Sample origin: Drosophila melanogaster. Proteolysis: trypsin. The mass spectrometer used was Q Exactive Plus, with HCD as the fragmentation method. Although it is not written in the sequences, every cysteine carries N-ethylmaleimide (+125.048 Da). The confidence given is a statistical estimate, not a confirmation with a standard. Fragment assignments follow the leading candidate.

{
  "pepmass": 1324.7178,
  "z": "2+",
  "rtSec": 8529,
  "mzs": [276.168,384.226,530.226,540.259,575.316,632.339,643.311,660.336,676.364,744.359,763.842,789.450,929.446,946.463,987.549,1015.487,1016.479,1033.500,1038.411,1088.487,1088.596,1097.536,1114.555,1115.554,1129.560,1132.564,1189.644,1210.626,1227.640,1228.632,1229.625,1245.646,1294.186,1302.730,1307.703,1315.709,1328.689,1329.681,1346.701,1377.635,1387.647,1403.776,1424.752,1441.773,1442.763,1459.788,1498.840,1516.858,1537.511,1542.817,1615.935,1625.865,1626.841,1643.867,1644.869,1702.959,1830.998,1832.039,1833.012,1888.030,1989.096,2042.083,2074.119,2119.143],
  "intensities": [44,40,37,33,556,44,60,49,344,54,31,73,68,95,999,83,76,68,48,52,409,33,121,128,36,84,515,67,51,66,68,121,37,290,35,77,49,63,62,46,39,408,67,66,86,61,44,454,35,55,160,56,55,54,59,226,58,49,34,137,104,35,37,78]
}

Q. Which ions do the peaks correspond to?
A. 276.168 = y2 +TR; 575.316 = y5 +PTT; 676.364 = y6 +T; 789.450 = y7 +L; 987.549 = y9 +PT; 1088.596 = y10 +T; 1189.644 = y11 +T; 1302.730 = y12 +L; 1403.776 = y13 +T; 1516.858 = y14 +L; 1615.935 = y15 +V; 1702.959 = y16 +S; 1888.030 = y18 +GQ; 1989.096 = y19 +T; 384.226 = b4; 660.336 = b6 +FE; 946.463 = b9 +TGQ; 1033.500 = b10 +S; 1132.564 = b11 +V; 1245.646 = b12 +L; 1346.701 = b13 +T; 1459.788 = b14 +L; 2074.119 = b20; 1498.840 = y14-H2O; 643.311 = b6-NH3; 744.359 = b7-NH3; 929.446 = b9-NH3; 1015.487 = b10-H2O; 1016.479 = b10-NH3; 1114.555 = b11-H2O; 1227.640 = b12-H2O; 1228.632 = b12-NH3; 1328.689 = b13-H2O; 1329.681 = b13-NH3; 1441.773 = b14-H2O; 1442.763 = b14-NH3; 1542.817 = b15-H2O; 1643.867 = b16-H2O; 1644.869 = b16-NH3; 632.339 = a6; 1315.709 = p-H2O^2; 1115.554 = b11-H2O iso1; 1229.625 = b12-NH3 iso1

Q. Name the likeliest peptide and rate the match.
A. VLGNFETGQSVLTLTTPTLTPTTTR
Reliability: 0.99

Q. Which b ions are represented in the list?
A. b4, b6, b9, b10, b11, b12, b13, b14 and b20.